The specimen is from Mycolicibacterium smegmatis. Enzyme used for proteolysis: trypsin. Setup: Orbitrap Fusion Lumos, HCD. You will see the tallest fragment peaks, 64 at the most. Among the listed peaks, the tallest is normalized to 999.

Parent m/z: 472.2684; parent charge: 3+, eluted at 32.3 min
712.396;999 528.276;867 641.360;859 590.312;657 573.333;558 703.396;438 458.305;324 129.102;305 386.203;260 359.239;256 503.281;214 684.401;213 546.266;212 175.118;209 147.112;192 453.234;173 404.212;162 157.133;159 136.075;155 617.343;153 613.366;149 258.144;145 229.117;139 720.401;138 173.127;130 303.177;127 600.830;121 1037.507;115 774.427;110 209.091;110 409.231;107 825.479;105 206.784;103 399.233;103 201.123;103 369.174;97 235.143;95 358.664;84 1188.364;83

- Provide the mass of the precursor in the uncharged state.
  The expression (m/z − 1.00728) × 3 evaluates to 1413.783 Da.

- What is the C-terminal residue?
  It is lysine (K).

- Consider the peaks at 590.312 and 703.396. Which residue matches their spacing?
  Here the gap is 113.084, a match for leucine or isoleucine (L/I) with its residue mass of 113.084.

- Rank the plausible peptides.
  RLEELALSVEQK, high, 99%

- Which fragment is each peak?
  129.102 [y(1)-H2O], 147.112 [y(1)], 173.127 [LS-CO internal], 201.123 [LS internal], 229.117 [VE internal], 258.144 [y(2)-NH3], 386.203 [y(3)-H2O], 399.233 [b(3)], 404.212 [y(3)], 503.281 [y(4)], 528.276 [b(4)], 590.312 [y(5)], 613.366 [a(5)], 641.360 [b(5)], 684.401 [a(6)], 703.396 [y(6)], 712.396 [b(6)], 774.427 [y(7)], 825.479 [b(7)]
Another precursor seems to contribute: VKENEPFDVALR [z=3] - 175.118 [y(1)], 359.239 [y(3)], 458.305 [y(4)], 573.333 [y(5)], 720.401 [y(6)]